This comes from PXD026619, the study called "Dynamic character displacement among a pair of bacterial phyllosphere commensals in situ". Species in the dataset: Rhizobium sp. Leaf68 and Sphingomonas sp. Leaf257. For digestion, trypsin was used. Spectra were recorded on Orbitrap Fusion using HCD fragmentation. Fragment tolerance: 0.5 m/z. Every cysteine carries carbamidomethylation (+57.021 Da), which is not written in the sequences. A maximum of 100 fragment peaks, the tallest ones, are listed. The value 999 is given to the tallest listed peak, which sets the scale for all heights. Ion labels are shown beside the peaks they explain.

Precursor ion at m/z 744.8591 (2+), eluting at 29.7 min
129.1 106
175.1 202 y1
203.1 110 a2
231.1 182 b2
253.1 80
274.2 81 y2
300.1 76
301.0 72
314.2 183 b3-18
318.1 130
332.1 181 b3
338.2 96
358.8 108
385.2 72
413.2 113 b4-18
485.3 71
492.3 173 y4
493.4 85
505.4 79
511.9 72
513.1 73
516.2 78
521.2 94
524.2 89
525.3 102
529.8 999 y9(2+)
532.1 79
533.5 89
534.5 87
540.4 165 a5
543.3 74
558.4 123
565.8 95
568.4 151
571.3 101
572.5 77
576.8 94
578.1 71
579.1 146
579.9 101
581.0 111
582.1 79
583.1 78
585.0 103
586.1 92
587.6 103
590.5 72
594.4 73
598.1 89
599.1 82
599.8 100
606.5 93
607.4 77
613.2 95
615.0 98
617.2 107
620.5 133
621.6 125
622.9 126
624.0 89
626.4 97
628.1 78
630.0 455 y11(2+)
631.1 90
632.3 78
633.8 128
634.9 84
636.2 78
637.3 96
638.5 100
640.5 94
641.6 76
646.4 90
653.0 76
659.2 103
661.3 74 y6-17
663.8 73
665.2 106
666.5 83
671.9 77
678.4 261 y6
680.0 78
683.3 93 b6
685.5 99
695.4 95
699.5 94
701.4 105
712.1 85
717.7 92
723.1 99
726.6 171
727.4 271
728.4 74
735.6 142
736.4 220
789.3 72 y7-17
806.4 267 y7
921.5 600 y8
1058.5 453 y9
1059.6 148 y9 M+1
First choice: TETVHDQGEFAVR
Posterior probability: 0.99
Could also be: n/a
PTMs: none
Molecular formula: C63H97N19O23
Theoretical neutral mass: 1487.7005 Da
Intensity explained: 38%
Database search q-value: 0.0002
Measured neutral mass: 1487.704 Da
Stretches of unproven order: T1-E2, G8-E9, F10-A11